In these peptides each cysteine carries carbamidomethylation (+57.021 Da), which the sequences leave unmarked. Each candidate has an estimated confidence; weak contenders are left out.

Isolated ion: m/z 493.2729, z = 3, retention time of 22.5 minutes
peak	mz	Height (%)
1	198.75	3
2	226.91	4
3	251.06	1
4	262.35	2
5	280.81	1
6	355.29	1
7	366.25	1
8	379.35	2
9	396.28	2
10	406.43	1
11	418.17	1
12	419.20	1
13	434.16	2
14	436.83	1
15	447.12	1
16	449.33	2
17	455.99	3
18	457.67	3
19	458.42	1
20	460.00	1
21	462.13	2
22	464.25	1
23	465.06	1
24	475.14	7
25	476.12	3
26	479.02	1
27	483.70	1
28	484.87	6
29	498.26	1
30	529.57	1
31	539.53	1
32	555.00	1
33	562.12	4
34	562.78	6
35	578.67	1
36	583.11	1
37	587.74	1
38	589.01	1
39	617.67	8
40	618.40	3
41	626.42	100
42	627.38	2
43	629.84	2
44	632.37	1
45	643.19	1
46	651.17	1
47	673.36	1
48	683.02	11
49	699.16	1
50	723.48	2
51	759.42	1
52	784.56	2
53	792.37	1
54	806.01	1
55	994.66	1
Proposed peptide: LIQEAYSIGAERK, probability 99%
Chemical formula: C65H108N18O21
Monoisotopic mass: 1476.7936 Da
Matched intensity: 58%
Backbone bonds with an ion: 3 of 12
Source protein: Pyrimidine-nucleoside phosphorylase (C8U37_10519, A0A2T5IMU0)
Protein positions: 410-422
Species: Trichococcus patagoniensis
Observed mass: 1476.797 Da
Order taken from the database: E4-K13
Annotated peaks:
m/z 562.78: y10++
m/z 617.67: y11-H2O++ or y11-NH3++
m/z 626.42: y11++
m/z 683.02: y12++

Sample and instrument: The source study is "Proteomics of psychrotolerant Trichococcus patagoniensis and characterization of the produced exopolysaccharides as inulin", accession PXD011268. In terms of species, the sample is from Trichococcus patagoniensis. Recorded for this sample: strain: DSM 18806T; material: cells; treatment: growth at 30 °C; extract: French press lysate, in-gel tryptic digest; fraction: gel slice b. The proteins had been digested by trypsin. Spectra were acquired by CID fragmentation; the instrument was LTQ Orbitrap. Fragment masses are of low resolution, good to about 0.5 m/z.